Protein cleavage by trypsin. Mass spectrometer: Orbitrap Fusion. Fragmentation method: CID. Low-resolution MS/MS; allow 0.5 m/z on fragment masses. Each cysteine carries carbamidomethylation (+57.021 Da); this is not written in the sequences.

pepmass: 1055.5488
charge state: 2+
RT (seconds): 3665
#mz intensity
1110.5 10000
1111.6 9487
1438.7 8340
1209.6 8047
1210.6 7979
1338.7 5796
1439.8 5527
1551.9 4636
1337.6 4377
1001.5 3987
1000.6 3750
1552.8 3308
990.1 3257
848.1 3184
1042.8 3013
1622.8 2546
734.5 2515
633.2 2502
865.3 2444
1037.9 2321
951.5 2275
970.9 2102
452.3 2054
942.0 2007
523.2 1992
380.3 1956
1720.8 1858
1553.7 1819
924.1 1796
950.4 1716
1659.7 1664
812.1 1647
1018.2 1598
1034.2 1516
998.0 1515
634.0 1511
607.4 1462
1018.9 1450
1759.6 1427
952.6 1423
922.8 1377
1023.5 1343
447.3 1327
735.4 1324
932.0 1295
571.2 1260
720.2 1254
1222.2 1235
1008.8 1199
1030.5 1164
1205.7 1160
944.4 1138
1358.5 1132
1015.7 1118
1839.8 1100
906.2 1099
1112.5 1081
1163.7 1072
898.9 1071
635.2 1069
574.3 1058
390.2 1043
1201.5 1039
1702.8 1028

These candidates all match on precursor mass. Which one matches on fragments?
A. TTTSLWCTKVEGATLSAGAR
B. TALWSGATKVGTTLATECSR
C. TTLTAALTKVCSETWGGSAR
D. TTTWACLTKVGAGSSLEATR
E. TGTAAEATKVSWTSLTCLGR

Option: C; peptide: TTLTAALTKVCSETWGGSAR. Match counts for b and y ions: 2 for A, 2 for B, 15 for C, 0 for D and 0 for E.

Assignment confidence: 0.99
Matched peaks: y4+ (390.2), y5+ (447.3), y6+ (633.2), y7+ (734.5), y7+ isotope (735.4), y15++ (812.1), y9+ (950.4), b10+ (1000.6), y10+ (1110.5), y11+ (1209.6), y12+ (1337.6), y13+ (1438.7), y13+ isotope (1439.8), y14+ (1551.9), y14+ isotope (1552.8), y15+ (1622.8), b16-H2O+ (1702.8), b16+ (1720.8)